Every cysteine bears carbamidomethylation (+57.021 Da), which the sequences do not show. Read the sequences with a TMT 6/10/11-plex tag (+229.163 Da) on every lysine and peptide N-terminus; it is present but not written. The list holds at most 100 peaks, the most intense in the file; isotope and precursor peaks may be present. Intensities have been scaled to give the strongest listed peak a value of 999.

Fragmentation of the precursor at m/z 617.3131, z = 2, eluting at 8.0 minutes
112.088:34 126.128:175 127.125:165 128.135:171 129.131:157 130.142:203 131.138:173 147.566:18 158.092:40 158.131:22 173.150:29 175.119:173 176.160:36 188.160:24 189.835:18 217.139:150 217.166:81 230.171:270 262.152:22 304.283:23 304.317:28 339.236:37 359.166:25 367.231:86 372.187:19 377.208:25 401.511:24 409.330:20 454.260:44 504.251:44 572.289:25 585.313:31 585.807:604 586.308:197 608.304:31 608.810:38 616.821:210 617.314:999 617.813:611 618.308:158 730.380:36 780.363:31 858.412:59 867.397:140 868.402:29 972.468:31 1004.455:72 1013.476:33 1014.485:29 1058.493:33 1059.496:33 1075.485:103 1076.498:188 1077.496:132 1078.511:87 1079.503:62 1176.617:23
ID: HSFEQNSR
How sure: 98%
Intensity explained: 60% | Species: Rattus norvegicus | Residues whose order the peaks leave open: F3-E4, Q5-N6
Fragment matches: 112.088 is immonium R-NH3 | 126.128 is reporter | 127.125 is reporter | 128.135 is reporter | 129.131 is reporter | 130.142 is reporter | 131.138 is reporter | 158.092 is y1-NH3 | 175.119 is y1 | 230.171 is cleaved tag | 262.152 is y2 | 339.236 is a1 | 359.166 is y3-NH3 | 367.231 is b1 | 454.260 is b2 | 504.251 is y4 | 608.304 is precursor-H2O^2 | 608.810 is precursor-NH3^2 | 617.314 is precursor^2 | 617.813 is precursor^2 13C | 730.380 is b4 | 780.363 is y6 | 867.397 is y7 | 868.402 is y7 13C | 972.468 is b6 | 1059.496 is b7

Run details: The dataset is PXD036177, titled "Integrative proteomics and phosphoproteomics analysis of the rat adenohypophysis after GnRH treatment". The sample comes from Rattus norvegicus. Sample conditions: material: adenohypophysis; multiplexed conditions: negative control and GnRH (gonadorelin) treated. Digestion protease: trypsin. Spectra were acquired by HCD fragmentation; the instrument was Q Exactive HF.